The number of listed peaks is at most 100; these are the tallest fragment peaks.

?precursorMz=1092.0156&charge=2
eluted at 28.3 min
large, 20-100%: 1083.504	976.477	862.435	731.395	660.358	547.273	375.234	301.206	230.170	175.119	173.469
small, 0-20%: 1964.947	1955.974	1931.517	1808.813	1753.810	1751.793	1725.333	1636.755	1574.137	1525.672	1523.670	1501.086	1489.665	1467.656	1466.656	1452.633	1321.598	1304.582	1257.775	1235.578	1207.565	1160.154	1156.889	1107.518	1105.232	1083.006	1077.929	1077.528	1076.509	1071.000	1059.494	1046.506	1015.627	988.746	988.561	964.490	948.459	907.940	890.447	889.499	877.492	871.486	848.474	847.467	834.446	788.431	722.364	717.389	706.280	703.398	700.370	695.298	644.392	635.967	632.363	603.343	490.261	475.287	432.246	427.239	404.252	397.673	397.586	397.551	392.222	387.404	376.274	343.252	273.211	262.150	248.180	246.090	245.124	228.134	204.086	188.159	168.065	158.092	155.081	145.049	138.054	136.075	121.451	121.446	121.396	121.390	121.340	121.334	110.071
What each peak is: 175.119: y1, 262.150: y2, 375.234: y3, 490.261: y4, 603.343: y5, 717.389: y6, 788.431: y7, 948.459: y8, 1076.509: y9, 1207.565: y10, 1321.598: y11, 1452.633: y12, 1523.670: y13, 1636.755: y14, 1751.793: y15, 301.206: b1, 432.246: b2, 547.273: b3, 660.358: b4, 731.395: b5, 862.435: b6, 976.477: b7, 1107.518: b8, 1235.578: b9, 1466.656: b11, 1808.813: b14, 158.092: y1-17, 245.124: y2-17, 1059.494: y9-17, 1304.582: y11-17, 273.211: a1, 404.252: a2, 632.363: a4, 703.398: a5, 1083.006: precursor-18^2, 1083.504: precursor-17^2, 228.134: internal NL, 246.090: internal MN, 230.170: cleaved tag, 1467.656: b11 13C
Proposed peptide: [TMT6plex]-AMDLAMNMQC[Carbamidomethyl]ANLDISR - 99%
Mods: a TMT 6/10/11-plex tag on the N-terminus and carbamidomethylation on C10; Molecular formula: C85[13C]4H152N25[15N]O29S4; Mass error: -1.8 ppm; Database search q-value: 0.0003; Taxon: Chaetomium thermophilum; Neutral mass: 2182.017 Da; Order not shown by the fragments: none

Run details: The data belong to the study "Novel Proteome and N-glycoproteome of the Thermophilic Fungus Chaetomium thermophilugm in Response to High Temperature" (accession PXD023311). The biological material was derived from Thermochaetoides thermophila. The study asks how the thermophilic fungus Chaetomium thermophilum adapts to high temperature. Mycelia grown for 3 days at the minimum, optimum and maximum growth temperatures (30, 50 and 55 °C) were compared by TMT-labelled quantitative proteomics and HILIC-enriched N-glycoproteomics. Sample details: strain: CGMCC 3.17990; material: mycelium; medium: CCM medium; time: 3 days growth; temperature: 30, 50 and 55 °C mixed in one TMT set; fraction: 8. Enzymatic digestion was performed using trypsin. Acquisition details: instrument Q Exactive Plus, fragmentation HCD.